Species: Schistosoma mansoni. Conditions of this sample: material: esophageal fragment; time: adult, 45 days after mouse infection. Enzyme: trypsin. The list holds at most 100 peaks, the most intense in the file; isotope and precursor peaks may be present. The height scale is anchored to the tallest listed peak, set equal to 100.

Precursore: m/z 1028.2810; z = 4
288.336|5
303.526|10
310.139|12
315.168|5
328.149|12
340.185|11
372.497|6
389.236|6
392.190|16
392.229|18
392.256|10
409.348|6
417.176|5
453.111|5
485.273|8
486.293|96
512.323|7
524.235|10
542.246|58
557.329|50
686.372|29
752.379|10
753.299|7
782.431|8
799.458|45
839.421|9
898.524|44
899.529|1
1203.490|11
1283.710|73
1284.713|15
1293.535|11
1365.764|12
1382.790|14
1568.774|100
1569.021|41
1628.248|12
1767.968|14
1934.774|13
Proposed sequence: SSSFAEFSQSYAIPETVDPLSVSAQVVGNTLVLEAPLEK
Estimated confidence: 0.60
Precursor neutral mass: 4109.095 Da
Interpreted peaks:
ion	m/z
y3	389.236
y4	486.293
y5	557.329
y6	686.372
y7	799.458
y8	898.524
y12	1283.710
y13	1382.790
y7-NH3	782.431
y13-NH3	1365.764
b11-H2O	1203.490
int PET-H2O	310.139
int PET	328.149
int IPE	340.185
int PETVD	542.246
y8 13C	899.529
y12 13C	1284.713